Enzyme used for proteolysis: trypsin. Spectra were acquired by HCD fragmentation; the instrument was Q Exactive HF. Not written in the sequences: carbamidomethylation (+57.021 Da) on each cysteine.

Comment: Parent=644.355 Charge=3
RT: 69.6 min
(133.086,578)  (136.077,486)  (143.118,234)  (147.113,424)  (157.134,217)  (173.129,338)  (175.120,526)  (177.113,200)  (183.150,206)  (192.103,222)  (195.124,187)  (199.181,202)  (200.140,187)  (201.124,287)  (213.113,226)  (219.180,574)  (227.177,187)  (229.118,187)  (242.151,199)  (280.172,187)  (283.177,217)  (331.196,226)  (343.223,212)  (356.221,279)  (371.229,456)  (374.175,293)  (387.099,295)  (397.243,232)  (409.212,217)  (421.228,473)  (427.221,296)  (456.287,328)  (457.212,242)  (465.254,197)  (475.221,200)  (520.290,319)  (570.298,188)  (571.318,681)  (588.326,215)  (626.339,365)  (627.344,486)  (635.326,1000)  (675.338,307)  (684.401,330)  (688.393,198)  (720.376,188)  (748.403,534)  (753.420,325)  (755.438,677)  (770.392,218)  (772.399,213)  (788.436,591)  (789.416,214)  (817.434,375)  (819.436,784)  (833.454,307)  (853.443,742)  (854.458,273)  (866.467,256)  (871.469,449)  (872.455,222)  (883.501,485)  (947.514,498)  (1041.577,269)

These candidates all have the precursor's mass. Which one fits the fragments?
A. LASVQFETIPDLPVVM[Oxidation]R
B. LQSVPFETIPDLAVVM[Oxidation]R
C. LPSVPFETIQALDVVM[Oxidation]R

Answer: C (LPSVPFETIQALDVVM[Oxidation]R). Totals of matched b and y ions: 4 for A, 5 for B and 10 for C.

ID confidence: very strong, 99%
Fragment ions:
175.120	y1
183.150	a2
374.175	int PFE
397.243	b4
421.228	y3
465.254	y8-18^2
475.221	int PFET
520.290	y4
571.318	y5-64
635.326	y5
748.403	y6
817.434	y14^2
819.436	y7
853.443	b8-18
871.469	b8
883.501	y8-64
947.514	y8